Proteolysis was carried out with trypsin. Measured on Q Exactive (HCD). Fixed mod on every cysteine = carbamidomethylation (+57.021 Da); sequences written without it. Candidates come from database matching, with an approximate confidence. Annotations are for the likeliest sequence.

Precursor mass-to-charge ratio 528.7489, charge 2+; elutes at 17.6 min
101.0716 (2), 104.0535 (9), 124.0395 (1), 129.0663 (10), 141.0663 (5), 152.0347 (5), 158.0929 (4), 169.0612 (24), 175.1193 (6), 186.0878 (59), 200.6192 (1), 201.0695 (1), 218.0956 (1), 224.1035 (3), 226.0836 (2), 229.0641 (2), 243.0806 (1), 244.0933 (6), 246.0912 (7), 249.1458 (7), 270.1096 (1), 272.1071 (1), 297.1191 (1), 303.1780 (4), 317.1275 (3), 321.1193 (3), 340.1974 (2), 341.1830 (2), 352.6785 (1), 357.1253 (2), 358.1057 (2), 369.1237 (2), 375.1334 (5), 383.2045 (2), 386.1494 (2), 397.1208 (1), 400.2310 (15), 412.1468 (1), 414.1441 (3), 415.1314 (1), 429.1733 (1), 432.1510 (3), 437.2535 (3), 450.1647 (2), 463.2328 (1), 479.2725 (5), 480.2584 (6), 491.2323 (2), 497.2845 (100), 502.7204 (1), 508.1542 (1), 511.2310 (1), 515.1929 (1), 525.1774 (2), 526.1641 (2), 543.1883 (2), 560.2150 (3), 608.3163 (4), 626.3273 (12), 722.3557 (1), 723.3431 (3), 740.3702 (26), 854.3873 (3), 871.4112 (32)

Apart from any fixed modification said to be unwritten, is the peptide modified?
None.

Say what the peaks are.
175.1193 y1 +R, 303.1780 y3 +GA, 400.2310 y4 +P, 497.2845 y5 +P, 249.1458 y5²⁺, 626.3273 y6 +E, 740.3702 y7 +N, 871.4112 y8 +M, 186.0878 b2 +GQ, 317.1275 b3 +M, 560.2150 b5 +NE, 383.2045 y4-NH3, 480.2584 y5-NH3, 608.3163 y6-H2O, 722.3557 y7-H2O, 723.3431 y7-NH3, 854.3873 y8-NH3, 491.2323 y9-H2O²⁺, 169.0612 b2-NH3, 414.1441 b4-NH3, 543.1883 b5-NH3, 158.0929 a2, 129.0663 internal-GA, 218.0956 internal-MN-CO, 226.0836 internal-NE-H2O, 244.0933 internal-NE, 246.0912 internal-MN, 357.1253 internal-MNE-H2O, 375.1334 internal-MNE, 101.0716 imm. Q, 104.0535 imm. M

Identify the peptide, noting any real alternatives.
GQMNEPPGAR (99%)

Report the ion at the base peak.
It is y5 at m/z 497.2845: the last 5 residues (PPGAR), charge 1+.

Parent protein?
ATP synthase subunit beta, chloroplastic (atpB, P06284), residues 235 to 244.